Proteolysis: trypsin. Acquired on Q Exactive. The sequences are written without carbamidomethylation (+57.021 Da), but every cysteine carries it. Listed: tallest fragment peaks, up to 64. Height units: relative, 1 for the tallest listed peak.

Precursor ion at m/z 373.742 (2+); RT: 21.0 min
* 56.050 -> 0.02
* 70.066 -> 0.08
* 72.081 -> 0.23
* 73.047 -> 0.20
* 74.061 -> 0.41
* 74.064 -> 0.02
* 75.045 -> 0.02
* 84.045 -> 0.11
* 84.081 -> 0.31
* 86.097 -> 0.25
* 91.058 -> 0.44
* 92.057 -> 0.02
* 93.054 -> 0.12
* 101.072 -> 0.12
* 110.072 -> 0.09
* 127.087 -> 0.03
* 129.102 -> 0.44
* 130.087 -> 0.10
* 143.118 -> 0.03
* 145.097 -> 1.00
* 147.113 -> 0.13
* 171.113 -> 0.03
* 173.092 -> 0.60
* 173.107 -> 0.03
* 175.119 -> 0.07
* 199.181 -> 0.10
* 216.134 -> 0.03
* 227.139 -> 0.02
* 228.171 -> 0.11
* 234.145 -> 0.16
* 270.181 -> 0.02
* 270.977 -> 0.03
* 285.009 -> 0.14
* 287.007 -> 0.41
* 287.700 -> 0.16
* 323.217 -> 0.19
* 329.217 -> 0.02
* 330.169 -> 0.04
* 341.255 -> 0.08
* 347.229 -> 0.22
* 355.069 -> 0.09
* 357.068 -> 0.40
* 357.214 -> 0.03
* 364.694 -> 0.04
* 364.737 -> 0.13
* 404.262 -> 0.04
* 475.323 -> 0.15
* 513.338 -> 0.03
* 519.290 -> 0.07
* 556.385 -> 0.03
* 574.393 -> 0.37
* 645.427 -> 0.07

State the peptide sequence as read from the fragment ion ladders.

Neutral mass 745.469 Da (precursor m/z 373.742, 2+).

From the C-terminus, the y series, with water plus one proton (19.018) as its origin:
y1 147.113: +128.095 = K
y2 234.145: +87.032 = S
y3 347.229: +113.084 = L/I
y4 475.323: +128.094 = K
y5 574.393: +99.070 = V
y6 645.427: +71.034 = A
Interval from the last y ion to the full peptide (MH+): 101.05 = T

b series read N-terminus first; origin at a proton (1.007):
b2 173.092: +172.085 = a gap (could be A + T, in either order)
b? 513.338: +340.246 = an open gap
Remaining mass between the last b ion and MH+ - H2O: 215.13 = a gap (could be K + S, in either order)

Assigned peptide TAVKLSK, theoretical mass 745.470 Da. Note that the steps do not separate L from I.

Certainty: 99%
Explained peaks: y(1) (147.113); y(2) (234.145); y(3) (347.229); y(4) (475.323); y(5) (574.393); y(5)++ (287.700); y(6) (645.427); y(6)++ (323.217); b(2) (173.092); b(5) (513.338); y(1)-H2O (129.102); y(1)-NH3 (130.087); y(2)-H2O (216.134); y(3)-H2O (329.217); y(5)-H2O (556.385); a(1) (74.061); a(2) (145.097); p-H2O++ (364.737); AV-CO internal (143.118); AV internal (171.113); VK internal (228.171); VKL internal (341.255); imm. V (72.081); imm. K-NH3 (84.081); imm. L/I (86.097)